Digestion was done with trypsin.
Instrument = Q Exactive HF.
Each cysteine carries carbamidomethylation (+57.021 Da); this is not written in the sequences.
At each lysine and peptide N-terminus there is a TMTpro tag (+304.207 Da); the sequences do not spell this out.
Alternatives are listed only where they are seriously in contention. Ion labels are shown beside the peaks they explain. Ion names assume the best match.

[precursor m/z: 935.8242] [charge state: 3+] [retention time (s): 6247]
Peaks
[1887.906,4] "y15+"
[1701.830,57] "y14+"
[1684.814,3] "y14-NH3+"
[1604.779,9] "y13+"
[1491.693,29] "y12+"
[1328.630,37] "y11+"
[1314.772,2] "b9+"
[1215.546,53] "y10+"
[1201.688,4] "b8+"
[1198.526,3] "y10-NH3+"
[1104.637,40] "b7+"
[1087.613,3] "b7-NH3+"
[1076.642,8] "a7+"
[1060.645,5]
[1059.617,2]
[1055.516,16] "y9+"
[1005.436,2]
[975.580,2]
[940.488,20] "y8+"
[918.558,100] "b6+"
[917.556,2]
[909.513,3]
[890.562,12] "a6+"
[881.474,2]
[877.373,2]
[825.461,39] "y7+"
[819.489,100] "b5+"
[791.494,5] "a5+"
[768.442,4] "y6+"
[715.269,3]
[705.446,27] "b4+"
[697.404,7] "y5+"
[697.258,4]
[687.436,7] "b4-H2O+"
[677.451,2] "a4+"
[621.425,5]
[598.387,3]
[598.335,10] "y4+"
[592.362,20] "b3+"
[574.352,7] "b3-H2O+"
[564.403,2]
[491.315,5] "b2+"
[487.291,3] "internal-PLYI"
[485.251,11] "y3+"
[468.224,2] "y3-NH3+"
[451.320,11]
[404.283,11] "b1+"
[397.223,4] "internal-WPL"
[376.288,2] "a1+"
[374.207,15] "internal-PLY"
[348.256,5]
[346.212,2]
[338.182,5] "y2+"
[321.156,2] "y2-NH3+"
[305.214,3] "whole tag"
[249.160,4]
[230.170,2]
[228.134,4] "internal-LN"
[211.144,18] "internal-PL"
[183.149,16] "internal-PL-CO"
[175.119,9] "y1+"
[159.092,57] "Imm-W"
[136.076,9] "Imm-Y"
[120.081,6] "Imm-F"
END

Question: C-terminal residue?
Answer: Arginine, R.

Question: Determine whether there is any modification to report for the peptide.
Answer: Nope.

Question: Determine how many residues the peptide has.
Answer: Number of residues: 21.

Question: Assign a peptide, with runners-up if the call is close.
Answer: VSTLNVWPLYICDDGAVIFYR (confidence 0.99)

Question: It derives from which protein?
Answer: Ubiquitin carboxyl-terminal hydrolase 47 (Usp47, A0A8I6A571), residues 1318 to 1338; it is shared, with other genes numbering 1.

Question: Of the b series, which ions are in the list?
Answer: b1, b2, b3, b4, b5, b6, b7, b8 and b9.